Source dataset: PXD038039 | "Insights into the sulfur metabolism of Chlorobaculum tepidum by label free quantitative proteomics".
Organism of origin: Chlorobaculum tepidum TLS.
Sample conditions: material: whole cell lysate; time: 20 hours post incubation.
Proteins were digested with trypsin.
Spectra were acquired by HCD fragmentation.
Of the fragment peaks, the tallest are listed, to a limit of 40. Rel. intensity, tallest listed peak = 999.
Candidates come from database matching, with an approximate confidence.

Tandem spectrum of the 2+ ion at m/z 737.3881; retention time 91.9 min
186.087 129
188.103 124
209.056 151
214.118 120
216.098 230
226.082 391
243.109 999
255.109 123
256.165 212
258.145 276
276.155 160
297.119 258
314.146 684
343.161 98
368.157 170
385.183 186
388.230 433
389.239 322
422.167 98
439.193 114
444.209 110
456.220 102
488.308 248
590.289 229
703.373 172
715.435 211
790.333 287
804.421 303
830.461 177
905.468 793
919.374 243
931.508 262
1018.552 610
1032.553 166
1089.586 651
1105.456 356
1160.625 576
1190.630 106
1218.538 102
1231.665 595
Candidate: NQAAALTTLSDVNR
Confidence in the match: 99%
Also possible: none in contention
Formula: C60H104N20O23
Precursor error: +2.3 ppm
Share of listed intensity explained: 66%
Bonds covered: 9 of 13
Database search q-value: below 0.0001
Protein: Multidrug resistance protein, AcrA/AcrE family (CT1288, Q8KCW9)
Position in protein: 201-214
Species: Chlorobaculum tepidum
Fragment ions: y3 +VNR (388.230) | y5 +SD (590.289) | y6 +L (703.373) | y7 +T (804.421) | y8 +T (905.468) | y9 +L (1018.552) | y10 +A (1089.586) | y11 +A (1160.625) | y12 +A (1231.665) | b2 +NQ (243.109) | b3 +A (314.146) | b4 +A (385.183) | b5 +A (456.220) | b2-17 (226.082) | b3-17 (297.119) | b4-17 (368.157) | b5-17 (439.193) | internal VN (214.118) | internal AAL (256.165)